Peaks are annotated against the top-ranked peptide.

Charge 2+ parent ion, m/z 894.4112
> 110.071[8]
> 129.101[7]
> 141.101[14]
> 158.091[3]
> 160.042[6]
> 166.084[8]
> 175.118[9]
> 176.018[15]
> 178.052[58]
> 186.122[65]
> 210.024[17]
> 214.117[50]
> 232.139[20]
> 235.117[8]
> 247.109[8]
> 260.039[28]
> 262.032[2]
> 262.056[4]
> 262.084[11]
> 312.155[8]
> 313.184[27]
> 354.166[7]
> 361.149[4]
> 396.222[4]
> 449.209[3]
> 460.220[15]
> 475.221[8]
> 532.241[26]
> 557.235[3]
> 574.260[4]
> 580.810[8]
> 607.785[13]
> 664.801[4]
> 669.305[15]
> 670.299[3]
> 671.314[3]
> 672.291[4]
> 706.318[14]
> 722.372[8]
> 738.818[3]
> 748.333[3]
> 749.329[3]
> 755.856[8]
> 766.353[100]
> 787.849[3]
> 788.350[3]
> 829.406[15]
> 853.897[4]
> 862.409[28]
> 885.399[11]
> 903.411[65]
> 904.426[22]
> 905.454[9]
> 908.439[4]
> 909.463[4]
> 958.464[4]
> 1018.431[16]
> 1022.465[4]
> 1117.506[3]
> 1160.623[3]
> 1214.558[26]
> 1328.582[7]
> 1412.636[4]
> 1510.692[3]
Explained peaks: y1 +R at 175.118, y2 +G at 232.139, y5 +GGE at 475.221, y6 +G at 532.241, y7 +H at 669.305, y8 +P at 766.353, y9 +H at 903.411, y10 +D at 1018.431, y11 +V at 1117.506, y12 +P at 1214.558, y12^2 at 607.785, y13^2 +N at 664.801, y15^2 +VM[Oxidation] at 787.849, b2 +[Carbamidomethyl]-GV at 214.117, b3 +V at 313.184, b4 +M[Oxidation] at 460.220, b5 +N at 574.260, b6 +P at 671.314, b8 +VD at 885.399, b9 +H at 1022.465, y1-NH3 at 158.091, y8-NH3 at 749.329, y15-CH4SO^2 at 755.856, b4-CH4SO at 396.222, b5-NH3 at 557.235, b9-CH4SO at 958.464, a2 at 186.122, parent-CH4SO^2 at 862.409, int. HP at 235.117, int. VM[Oxidation] at 247.109, int. M[Oxidation]N at 262.084, int. PVD at 312.155, int. VM[Oxidation]N at 361.149, int. PVDH at 449.209, imm H at 110.071, y15^2 13C at 788.350
Shortlist:
* [Carbamidomethyl]-GVVM[Oxidation]NPVDHPHGGGEGR (70%)

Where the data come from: Material from Streptomyces coelicolor A3(2) was analysed. Proteins were digested with trypsin. Note that the data were acquired on Q Exactive with HCD fragmentation.